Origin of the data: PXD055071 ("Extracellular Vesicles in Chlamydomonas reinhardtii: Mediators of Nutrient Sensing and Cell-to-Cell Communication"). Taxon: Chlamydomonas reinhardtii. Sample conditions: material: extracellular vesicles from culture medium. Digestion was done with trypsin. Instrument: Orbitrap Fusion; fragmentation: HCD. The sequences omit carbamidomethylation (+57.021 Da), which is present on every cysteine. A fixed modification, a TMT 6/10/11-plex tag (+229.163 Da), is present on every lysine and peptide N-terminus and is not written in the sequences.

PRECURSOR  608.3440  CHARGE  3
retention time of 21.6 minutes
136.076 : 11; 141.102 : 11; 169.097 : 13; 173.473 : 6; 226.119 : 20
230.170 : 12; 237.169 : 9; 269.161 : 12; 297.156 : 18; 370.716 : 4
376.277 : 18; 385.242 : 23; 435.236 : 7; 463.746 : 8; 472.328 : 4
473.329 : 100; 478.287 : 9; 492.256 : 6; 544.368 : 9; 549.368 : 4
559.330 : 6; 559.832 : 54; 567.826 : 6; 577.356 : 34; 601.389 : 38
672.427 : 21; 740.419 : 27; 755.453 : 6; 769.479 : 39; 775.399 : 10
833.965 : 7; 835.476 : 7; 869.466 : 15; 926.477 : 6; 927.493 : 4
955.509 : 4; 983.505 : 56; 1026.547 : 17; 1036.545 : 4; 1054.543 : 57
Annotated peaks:
376.277: y1 +K
473.329: y2 +P
237.169: y2 2+
544.368: y3 +A
601.389: y4 +G
672.427: y5 +A
769.479: y6 +P
385.242: y6 2+
478.287: b2 +TF
577.356: b3 +V
740.419: b4 +Y
869.466: b5 +E
926.477: b6 +G
983.505: b7 +G
1054.543: b8 +A
955.509: a7
1026.547: a8
141.102: AP-CO internal
169.097: AP internal
226.119: GAP internal
297.156: GAPA internal
136.076: Y immonium
230.170: tag ion
Proposed peptide: TFVYEGGAPAGAPK 99%
Modified residues: only the fixed ones
Formula: C79[13C]8H133N17[15N]2O23
Calculated mass: 1822.0031 Da
Error: +3.9 ppm
Matched intensity: 79%
Bonds covered: 12 of 13
Protein: Uncharacterized protein (CHLRE_06g273600v5, A8HVK4)
Position in protein: 143-156
Protein's organism: Chlamydomonas reinhardtii
Observed mass: 1822.010 Da
Order taken from the database: T1-F2